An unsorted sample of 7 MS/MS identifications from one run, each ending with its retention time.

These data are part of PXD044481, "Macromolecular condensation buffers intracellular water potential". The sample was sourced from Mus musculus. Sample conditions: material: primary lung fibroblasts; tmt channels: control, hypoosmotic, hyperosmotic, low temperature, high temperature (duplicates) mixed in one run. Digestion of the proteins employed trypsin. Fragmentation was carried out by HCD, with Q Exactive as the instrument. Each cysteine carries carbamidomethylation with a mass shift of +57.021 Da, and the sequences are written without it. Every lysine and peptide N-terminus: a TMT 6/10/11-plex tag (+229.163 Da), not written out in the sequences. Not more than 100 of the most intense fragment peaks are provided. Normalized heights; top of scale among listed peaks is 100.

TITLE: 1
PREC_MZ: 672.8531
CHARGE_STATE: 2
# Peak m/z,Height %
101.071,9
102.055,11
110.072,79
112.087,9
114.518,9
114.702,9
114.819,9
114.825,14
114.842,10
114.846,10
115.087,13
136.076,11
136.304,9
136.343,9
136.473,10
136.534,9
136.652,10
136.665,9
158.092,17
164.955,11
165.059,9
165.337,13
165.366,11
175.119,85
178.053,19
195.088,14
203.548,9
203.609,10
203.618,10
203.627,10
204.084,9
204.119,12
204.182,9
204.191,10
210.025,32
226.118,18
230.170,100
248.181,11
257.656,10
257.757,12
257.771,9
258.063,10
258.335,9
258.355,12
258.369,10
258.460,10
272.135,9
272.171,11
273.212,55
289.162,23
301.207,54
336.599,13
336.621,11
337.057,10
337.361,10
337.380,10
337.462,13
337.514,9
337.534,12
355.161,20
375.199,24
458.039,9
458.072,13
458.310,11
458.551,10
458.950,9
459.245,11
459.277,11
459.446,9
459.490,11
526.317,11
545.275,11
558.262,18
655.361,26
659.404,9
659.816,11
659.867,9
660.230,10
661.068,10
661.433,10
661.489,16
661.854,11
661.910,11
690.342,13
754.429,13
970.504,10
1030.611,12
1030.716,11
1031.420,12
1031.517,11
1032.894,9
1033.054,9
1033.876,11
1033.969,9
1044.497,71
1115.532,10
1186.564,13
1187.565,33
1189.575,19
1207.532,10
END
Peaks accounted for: 101.071 (Imm-Q); 102.055 (Imm-E); 112.087 (Imm-R-NH3); 158.092 (y1-NH3); 175.119 (y1); 230.170 (intact tag); 273.212 (a1); 301.207 (b1); 355.161 (int(PQE)); 375.199 (y3); 526.317 (b3); 655.361 (b4); 690.342 (y6); 754.429 (b5); 970.504 (b7); 1044.497 (y9)
Plausible peptides:
1. APQEVSEAER, probability 0.95
Recorded at 43.4 min

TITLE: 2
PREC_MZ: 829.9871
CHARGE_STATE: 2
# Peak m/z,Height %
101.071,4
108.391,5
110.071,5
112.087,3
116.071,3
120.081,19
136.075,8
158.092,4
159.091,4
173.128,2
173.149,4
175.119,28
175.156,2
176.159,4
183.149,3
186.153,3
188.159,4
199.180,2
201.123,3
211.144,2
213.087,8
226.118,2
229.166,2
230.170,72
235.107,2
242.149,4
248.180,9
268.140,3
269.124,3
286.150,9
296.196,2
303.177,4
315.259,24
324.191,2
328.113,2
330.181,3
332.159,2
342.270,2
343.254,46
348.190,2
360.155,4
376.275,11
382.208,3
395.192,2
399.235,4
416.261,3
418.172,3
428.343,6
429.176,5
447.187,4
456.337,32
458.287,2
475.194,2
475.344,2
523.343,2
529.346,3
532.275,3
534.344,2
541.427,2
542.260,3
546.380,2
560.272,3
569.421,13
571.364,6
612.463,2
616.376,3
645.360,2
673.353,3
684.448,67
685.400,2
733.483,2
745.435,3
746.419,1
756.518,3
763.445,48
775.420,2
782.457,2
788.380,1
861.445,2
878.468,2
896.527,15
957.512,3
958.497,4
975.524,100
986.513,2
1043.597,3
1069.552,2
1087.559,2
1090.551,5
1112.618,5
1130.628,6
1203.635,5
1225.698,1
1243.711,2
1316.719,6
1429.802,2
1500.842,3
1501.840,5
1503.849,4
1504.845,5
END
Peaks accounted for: 101.071 (Imm-Q); 112.087 (Imm-R-NH3); 120.081 (Imm-F); 158.092 (y1-NH3); 173.128 (int(SL-CO)); 175.119 (y1); 201.123 (int(SL)); 213.087 (int(DP)); 230.170 (intact tag); 235.107 (int(FS)); 242.149 (int(LQ)); 286.150 (y2-NH3); 303.177 (y2); 315.259 (a1); 328.113 (int(DPD)); 330.181 (int(FSL-H2O)); 343.254 (b1); 348.190 (int(FSL)); 360.155 (int(PDF)); 399.235 (y3-NH3); 416.261 (y3); 428.343 (a2); 447.187 (int(PDFS)); 456.337 (b2); 529.346 (y4); 541.427 (a3); 560.272 (int(PDFSL)); 569.421 (b3); 616.376 (y5); 673.353 (int(PDFSLL)); 684.448 (b4); 745.435 (y6-H2O); 746.419 (y6-NH3); 763.445 (y6); 861.445 (y7-NH3); 878.468 (y7); 896.527 (b6); 957.512 (y8-H2O); 958.497 (y8-NH3); 975.524 (y8); 1043.597 (b7); 1090.551 (y9); 1112.618 (b8-H2O); 1130.628 (b8); 1203.635 (y10); 1225.698 (b9-H2O); 1243.711 (b9); 1316.719 (y11)
Plausible peptides:
1. LLLDPDFSLLQR, probability 0.99
Recorded at 145.7 min

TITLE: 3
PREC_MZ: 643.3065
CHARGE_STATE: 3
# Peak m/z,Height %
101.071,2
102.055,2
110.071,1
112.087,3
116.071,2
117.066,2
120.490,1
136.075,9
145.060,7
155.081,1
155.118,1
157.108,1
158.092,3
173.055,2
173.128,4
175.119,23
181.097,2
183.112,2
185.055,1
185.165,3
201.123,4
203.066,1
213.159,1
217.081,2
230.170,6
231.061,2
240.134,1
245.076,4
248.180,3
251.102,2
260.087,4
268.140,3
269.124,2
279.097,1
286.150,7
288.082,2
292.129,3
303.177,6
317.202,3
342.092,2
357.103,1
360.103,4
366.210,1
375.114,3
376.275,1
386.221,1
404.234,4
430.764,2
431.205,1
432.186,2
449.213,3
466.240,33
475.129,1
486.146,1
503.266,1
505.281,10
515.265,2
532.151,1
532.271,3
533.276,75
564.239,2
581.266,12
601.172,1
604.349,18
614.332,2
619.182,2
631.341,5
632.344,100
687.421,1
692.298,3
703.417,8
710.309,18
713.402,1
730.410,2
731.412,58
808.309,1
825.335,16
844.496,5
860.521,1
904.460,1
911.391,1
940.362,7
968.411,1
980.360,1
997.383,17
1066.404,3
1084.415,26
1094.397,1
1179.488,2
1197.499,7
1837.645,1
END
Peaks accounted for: 101.071 (Imm-Q); 102.055 (Imm-E); 112.087 (Imm-R-NH3); 117.066 (int(SG-CO)); 136.075 (Imm-Y); 145.060 (int(SG)); 157.108 (y1-H2O); 158.092 (y1-NH3); 173.055 (int(GD)); 173.128 (int(LS-CO)); 175.119 (y1); 183.112 (int(LS-H2O)); 185.165 (int(VL-CO)); 201.123 (int(LS)); 203.066 (int(DD-CO)); 213.159 (int(VL)); 217.081 (int(SE)); 230.170 (intact tag); 231.061 (int(DD)); 245.076 (int(DE)); 251.102 (int(DY-CO)); 260.087 (int(SGD)); 279.097 (int(DY)); 286.150 (y2-NH3); 288.082 (int(GDD)); 292.129 (int(YQ)); 303.177 (y2); 317.202 (b1); 342.092 (int(DDE-H2O)); 360.103 (int(DDE)); 375.114 (int(SGDD)); 386.221 (b2-H2O); 404.234 (b2); 449.213 (y3-NH3); 466.240 (y3); 475.129 (int(DDED)); 505.281 (a3); 515.265 (b3-H2O); 533.276 (b3); 564.239 (y4-NH3); 581.266 (y4); 604.349 (a4); 614.332 (b4-H2O); 632.344 (b4); 692.298 (y5-H2O); 703.417 (a5); 710.309 (y5); 713.402 (b5-H2O); 731.412 (b5); 808.309 (y6-NH3); 825.335 (y6); 844.496 (b6); 940.362 (y7); 980.360 (y8-NH3); 997.383 (y8); 1066.404 (y9-H2O); 1084.415 (y9); 1179.488 (y10-H2O); 1197.499 (y10)
Plausible peptides:
1. SSEVVLSGDDEDYQR, probability 0.99
Recorded at 70.1 min

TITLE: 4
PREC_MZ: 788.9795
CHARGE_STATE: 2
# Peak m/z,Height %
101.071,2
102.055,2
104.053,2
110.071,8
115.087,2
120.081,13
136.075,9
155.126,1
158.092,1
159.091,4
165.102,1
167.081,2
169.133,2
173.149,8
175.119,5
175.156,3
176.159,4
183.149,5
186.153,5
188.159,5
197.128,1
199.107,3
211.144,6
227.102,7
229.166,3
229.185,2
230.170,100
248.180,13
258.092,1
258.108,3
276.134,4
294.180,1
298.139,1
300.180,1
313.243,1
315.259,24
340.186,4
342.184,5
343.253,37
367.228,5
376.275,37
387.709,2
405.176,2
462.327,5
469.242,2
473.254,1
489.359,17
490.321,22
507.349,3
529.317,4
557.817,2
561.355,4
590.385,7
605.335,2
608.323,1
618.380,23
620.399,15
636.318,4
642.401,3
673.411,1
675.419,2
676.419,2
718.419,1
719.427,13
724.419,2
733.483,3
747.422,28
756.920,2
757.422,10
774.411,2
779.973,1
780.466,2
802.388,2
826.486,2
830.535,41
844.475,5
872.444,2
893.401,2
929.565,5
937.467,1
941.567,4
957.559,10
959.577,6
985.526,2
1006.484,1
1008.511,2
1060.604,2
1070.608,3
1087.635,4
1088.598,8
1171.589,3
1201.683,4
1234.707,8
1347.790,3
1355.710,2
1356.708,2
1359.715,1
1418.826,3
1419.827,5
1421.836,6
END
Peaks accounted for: 101.071 (Imm-Q); 102.055 (Imm-E); 104.053 (Imm-M); 120.081 (Imm-F); 183.149 (int(PL-CO)); 199.107 (int(EP-CO)); 211.144 (int(PL)); 227.102 (int(EP)); 230.170 (intact tag); 258.108 (int(QE)); 276.134 (int(FQ)); 315.259 (a1); 340.186 (int(EPL)); 342.184 (int(PLM)); 343.253 (b1); 376.275 (y1); 405.176 (int(FQE)); 462.327 (a2); 489.359 (y2); 490.321 (b2); 590.385 (a3); 618.380 (b3); 620.399 (y3); 719.427 (a4); 733.483 (y4); 747.422 (b4); 779.973 (precursor-H2O++); 780.466 (precursor-NH3++); 830.535 (y5); 844.475 (b5); 929.565 (a6); 941.567 (y6-H2O); 957.559 (b6); 959.577 (y6); 1060.604 (a7); 1087.635 (y7); 1088.598 (b7); 1201.683 (b8); 1234.707 (y8)
Plausible peptides:
1. LFQEPLMLK, probability 0.99
Recorded at 142.2 min

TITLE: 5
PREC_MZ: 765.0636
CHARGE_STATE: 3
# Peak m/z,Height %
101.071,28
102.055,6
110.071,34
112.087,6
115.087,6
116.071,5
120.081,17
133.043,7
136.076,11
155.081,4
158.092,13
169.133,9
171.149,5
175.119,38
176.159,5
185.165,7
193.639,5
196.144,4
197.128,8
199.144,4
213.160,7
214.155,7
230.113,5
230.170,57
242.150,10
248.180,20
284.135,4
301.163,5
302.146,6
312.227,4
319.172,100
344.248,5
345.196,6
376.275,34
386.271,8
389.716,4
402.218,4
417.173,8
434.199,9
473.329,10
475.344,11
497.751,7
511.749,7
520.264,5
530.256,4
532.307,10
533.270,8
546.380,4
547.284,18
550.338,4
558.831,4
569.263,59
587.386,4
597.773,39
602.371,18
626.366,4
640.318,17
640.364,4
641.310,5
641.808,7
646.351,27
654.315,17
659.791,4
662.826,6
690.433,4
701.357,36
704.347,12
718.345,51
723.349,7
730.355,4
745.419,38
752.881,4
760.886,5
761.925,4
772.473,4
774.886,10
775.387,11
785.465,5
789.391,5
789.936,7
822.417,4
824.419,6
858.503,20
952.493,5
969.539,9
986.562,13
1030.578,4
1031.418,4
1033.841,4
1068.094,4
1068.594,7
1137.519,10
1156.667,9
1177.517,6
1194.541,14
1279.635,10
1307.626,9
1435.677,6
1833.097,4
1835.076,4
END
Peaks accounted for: 101.071 (Imm-Q); 102.055 (Imm-E); 112.087 (Imm-R-NH3); 133.043 (Imm-C(cam)); 136.076 (Imm-Y); 158.092 (y1-NH3); 171.149 (int(VV-CO)); 175.119 (y1); 185.165 (int(IV-CO)); 193.639 (b1++); 199.144 (int(VV)); 213.160 (int(IV)); 214.155 (int(IQ-CO)); 230.170 (intact tag); 242.150 (int(IQ)); 301.163 (y3-H2O); 302.146 (y3-NH3); 312.227 (int(IVV)); 319.172 (y3); 386.271 (b1); 417.173 (y4-NH3); 434.199 (y4); 511.749 (b6++); 530.256 (y5-NH3); 532.307 (b2-NH3); 547.284 (y5); 569.263 (b7++); 597.773 (b8++); 646.351 (y6); 654.315 (b9++); 718.345 (b10++); 745.419 (y7); 774.886 (b11++); 775.387 (b11++ M+1); 789.391 (b4-NH3); 824.419 (b12++); 858.503 (y8); 969.539 (y9-NH3); 986.562 (y9); 1137.519 (b7); 1156.667 (y11); 1177.517 (b8-NH3); 1194.541 (b8); 1279.635 (a9); 1307.626 (b9); 1435.677 (b10)
Plausible peptides:
1. RYPCSEDGIQIVVIDGSR, probability 0.99
Recorded at 106.2 min

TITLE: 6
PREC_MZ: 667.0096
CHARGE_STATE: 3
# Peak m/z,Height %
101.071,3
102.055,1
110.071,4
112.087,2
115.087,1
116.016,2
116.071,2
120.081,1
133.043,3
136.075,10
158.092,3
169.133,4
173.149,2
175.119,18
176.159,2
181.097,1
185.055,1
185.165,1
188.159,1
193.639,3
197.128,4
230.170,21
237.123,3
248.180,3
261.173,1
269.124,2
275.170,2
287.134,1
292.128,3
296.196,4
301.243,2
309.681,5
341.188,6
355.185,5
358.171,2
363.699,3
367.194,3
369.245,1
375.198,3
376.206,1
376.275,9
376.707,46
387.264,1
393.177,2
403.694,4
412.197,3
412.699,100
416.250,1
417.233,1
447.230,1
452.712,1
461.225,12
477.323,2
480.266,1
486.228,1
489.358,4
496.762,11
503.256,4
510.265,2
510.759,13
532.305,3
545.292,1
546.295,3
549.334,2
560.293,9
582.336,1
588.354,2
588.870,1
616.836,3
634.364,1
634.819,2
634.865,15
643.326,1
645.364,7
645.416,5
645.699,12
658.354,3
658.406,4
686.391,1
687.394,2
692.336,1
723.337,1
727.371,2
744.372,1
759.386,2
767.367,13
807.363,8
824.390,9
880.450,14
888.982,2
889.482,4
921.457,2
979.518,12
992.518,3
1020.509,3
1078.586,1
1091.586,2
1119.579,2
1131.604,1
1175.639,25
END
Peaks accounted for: 101.071 (Imm-Q); 102.055 (Imm-E); 112.087 (Imm-R-NH3); 133.043 (Imm-C(cam)); 136.075 (Imm-Y); 158.092 (y1-NH3); 169.133 (int(PV-CO)); 175.119 (y1); 193.639 (b1++); 197.128 (int(PV)); 230.170 (intact tag); 275.170 (b2++); 287.134 (y2-NH3); 292.128 (int(YQ)); 296.196 (int(PVV)); 355.185 (b3++); 358.171 (y3-NH3); 375.198 (y3); 393.177 (int(TYQ)); 403.694 (b4-H2O++); 412.699 (b4++); 452.712 (b5-NH3++); 461.225 (b5++); 486.228 (y4-NH3); 503.256 (y4); 510.759 (b6++); 532.305 (b2-NH3); 549.334 (b2); 560.293 (b7++); 616.836 (b8++); 658.354 (b9-H2O++); 692.336 (b3-NH3); 767.367 (y6); 807.363 (b4-NH3); 824.390 (b4); 880.450 (y7); 979.518 (y8); 992.518 (a6); 1020.509 (b6); 1078.586 (y9); 1091.586 (a7); 1119.579 (b7); 1175.639 (y10)
Plausible peptides:
1. RYCDPVVLTYQAER, probability 0.90
Recorded at 87.9 min

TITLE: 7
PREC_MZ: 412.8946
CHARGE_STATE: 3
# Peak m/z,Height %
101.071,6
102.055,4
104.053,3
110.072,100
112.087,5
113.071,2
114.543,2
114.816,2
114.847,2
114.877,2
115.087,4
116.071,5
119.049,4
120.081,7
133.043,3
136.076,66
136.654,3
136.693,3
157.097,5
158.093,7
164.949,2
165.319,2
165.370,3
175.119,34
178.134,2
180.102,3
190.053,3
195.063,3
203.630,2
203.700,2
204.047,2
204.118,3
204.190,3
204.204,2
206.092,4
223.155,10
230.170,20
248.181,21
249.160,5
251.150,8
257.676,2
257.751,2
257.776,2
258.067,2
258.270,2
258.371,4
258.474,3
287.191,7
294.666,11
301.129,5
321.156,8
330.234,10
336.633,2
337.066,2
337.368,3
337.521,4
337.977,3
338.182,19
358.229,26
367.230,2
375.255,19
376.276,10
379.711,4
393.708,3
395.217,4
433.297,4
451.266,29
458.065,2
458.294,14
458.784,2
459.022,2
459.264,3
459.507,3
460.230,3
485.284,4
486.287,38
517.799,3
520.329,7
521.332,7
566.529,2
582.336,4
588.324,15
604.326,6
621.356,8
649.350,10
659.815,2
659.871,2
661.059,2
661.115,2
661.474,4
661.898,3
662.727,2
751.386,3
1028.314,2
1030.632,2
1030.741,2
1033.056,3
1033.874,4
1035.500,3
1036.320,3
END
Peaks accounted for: 101.071 (Imm-Q); 110.072 (Imm-H); 112.087 (Imm-R-NH3); 136.076 (Imm-Y); 158.093 (y1-NH3); 175.119 (y1); 223.155 (int(HI-CO)); 230.170 (intact tag); 251.150 (int(HI)); 287.191 (b1); 294.666 (y4++); 301.129 (int(YH)); 321.156 (y2-NH3); 330.234 (a2); 338.182 (y2); 358.229 (b2); 393.708 (b5++); 451.266 (y3); 458.294 (a3); 486.287 (b3); 588.324 (y4); 621.356 (a4); 649.350 (b4); 751.386 (y5)
Plausible peptides:
1. GAQYHIYR, probability 0.99
Recorded at 50.6 min